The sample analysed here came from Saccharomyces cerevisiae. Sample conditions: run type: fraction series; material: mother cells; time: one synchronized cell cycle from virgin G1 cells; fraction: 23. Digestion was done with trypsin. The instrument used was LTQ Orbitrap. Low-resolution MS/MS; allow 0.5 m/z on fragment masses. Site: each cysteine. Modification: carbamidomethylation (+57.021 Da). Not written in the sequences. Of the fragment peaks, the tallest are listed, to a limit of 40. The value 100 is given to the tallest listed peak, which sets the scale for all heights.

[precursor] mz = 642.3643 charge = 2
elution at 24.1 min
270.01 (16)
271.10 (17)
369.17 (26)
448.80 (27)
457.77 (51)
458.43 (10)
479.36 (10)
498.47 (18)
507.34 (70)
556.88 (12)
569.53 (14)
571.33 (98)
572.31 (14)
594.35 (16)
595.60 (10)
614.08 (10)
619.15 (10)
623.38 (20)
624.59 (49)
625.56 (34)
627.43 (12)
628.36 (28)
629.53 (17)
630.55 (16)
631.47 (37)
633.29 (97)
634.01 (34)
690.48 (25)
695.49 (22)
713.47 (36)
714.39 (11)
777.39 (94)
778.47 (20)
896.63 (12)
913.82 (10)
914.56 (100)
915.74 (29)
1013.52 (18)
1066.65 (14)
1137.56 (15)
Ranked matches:
  GNVVHSLPQQAK[Label:13C(6)] [99%]
Modifications: a heavy SILAC label on K12; Error: +4.0 ppm; Share of listed intensity explained: 50%; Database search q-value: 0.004; Protein: Eukaryotic translation initiation factor 2A (YGR054W, P53235); Measured neutral mass: 1282.714 Da
Peak annotations: 690.48: y6, 777.39: y7, 914.56: y8, 457.77: y8++, 1013.52: y9, 556.88: y10++, 614.08: y11++, 271.10: b3, 507.34: b5, 594.35: b6, 498.47: y9-H2O++, 479.36: a5, 633.29: parent-H2O++, 778.47: y7 13C, 915.74: y8 13C